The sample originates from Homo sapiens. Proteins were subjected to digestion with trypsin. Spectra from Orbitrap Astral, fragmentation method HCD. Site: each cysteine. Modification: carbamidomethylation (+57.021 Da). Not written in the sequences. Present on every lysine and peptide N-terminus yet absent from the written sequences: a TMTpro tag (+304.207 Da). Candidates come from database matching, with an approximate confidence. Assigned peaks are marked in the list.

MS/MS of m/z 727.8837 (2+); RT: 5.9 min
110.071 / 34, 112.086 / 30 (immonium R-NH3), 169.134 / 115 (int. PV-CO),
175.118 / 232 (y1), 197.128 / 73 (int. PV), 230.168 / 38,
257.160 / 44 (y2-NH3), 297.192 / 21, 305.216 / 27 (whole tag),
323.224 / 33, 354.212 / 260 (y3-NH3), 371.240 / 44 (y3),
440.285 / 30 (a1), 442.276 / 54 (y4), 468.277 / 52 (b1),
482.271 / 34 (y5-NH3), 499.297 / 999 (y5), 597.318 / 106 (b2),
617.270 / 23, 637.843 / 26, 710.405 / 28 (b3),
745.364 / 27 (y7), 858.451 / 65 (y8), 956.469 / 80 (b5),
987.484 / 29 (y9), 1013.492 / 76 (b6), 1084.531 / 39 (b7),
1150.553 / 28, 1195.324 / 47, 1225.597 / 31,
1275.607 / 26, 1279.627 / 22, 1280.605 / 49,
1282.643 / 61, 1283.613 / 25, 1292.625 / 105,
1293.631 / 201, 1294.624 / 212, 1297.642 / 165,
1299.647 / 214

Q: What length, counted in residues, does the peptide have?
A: Its length is 10 residues.

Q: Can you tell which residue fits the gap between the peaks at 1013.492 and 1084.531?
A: The two peaks differ by 71.039; this matches alanine (A), residue mass 71.037.

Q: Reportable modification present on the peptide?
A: No, none to report.

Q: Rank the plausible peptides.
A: YEIMDGAPVR
Probability correct: 99%